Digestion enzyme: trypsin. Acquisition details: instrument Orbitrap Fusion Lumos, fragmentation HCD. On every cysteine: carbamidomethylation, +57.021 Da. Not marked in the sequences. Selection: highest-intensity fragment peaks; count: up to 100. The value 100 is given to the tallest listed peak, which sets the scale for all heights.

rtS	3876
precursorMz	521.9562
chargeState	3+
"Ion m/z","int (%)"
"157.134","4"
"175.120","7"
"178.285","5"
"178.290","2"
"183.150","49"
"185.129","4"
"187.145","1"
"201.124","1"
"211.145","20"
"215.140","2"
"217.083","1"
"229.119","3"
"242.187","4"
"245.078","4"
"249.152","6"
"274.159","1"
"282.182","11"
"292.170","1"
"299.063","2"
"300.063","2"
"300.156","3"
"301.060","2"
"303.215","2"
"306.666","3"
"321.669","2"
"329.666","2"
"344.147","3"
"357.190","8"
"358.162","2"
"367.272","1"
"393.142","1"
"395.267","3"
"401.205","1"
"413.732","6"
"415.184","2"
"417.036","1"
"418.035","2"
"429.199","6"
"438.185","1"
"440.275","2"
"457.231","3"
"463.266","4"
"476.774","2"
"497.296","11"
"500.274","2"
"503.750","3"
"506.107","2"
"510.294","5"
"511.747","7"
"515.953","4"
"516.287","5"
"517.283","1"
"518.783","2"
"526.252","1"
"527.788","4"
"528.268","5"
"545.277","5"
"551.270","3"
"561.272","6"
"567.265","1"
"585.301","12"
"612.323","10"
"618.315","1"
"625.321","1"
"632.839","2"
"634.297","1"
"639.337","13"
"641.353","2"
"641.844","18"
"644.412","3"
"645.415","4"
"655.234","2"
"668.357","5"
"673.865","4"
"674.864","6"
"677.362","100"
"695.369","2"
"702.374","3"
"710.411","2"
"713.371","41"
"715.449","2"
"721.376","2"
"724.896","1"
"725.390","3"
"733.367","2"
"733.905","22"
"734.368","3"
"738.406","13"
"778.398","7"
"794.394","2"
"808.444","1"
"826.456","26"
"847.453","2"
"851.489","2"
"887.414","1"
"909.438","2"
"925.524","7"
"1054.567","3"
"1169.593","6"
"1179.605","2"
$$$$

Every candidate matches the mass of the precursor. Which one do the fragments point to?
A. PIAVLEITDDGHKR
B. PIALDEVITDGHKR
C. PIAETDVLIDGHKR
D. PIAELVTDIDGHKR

PIALDEVITDGHKR (B). b and y ions that find a matching peak: 13 for A, 28 for B, 13 for C and 13 for D.

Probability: 99%
Peak assignments: 175.12: y1, 303.22: y2, 440.28: y3, 497.30: y4, 249.15: y4 2+, 612.32: y5, 306.67: y5 2+, 713.37: y6, 357.19: y6 2+, 826.46: y7, 413.73: y7 2+, 925.52: y8, 463.27: y8 2+, 1054.57: y9, 527.79: y9 2+, 1169.59: y10, 585.30: y10 2+, 641.84: y11 2+, 677.36: y12 2+, 733.91: y13 2+, 211.15: b2, 282.18: b3, 395.27: b4, 510.29: b5, 639.34: b6, 738.41: b7, 851.49: b8, 695.37: b13 2+, 808.44: y7-H2O, 518.78: y9-H2O 2+, 632.84: y11-H2O 2+, 668.36: y12-H2O 2+, 724.90: y13-H2O 2+, 725.39: y13-NH3 2+, 183.15: a2, 367.27: a4, 710.41: a7, 515.95: p-H2O 3+, 157.13: internal-IA-CO, 185.13: internal-IA, 187.15: internal-IT-CO, 201.12: internal-LD-CO, 215.14: internal-IT, 217.08: internal-TD, 229.12: internal-LD, 245.08: internal-DE, 300.16: internal-ALD, 344.15: internal-DEV, 358.16: internal-LDE, 429.20: internal-ALDE, 457.23: internal-LDEV, 516.29: p-H2O 3+ M+1